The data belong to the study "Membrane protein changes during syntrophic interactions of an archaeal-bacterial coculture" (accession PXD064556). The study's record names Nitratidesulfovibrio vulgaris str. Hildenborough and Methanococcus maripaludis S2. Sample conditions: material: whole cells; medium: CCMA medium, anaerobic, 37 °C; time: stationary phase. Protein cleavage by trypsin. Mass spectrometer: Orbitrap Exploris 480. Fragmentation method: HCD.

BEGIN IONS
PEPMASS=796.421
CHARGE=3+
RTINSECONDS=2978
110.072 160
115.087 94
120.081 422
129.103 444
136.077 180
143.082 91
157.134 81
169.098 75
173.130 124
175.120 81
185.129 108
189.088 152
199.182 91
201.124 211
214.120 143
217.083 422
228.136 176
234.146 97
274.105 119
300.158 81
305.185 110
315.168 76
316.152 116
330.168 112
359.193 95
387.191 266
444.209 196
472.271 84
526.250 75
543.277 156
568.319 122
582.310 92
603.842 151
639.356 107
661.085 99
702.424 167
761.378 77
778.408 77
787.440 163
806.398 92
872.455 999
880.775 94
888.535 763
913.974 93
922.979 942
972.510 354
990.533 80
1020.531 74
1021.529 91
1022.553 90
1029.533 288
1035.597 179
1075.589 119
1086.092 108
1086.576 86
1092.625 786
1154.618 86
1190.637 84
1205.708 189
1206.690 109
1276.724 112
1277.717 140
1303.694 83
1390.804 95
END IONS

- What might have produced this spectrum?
  SELNVTPEDVLDTWREVVASK
Probability: 90%

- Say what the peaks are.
  129.103 (y1-H2O), 189.088 (a2), 217.083 (b2), 234.146 (y2), 305.185 (y3), 315.168 (internal NVT), 330.168 (b3), 444.209 (b4), 526.250 (b5-NH3), 543.277 (b5), 872.455 (y15++), 913.974 (y16-H2O++), 922.979 (y16++), 972.510 (y17++), 1020.531 (y18-H2O++), 1029.533 (y18++), 1075.589 (y9), 1086.092 (y19++), 1190.637 (y10), 1303.694 (y11)

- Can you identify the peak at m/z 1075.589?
  The peak at m/z 1075.589 belongs to y9, i.e. the last 9 residues (TWREVVASK), charge 1+.

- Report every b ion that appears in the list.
  b2, b3, b4 and b5.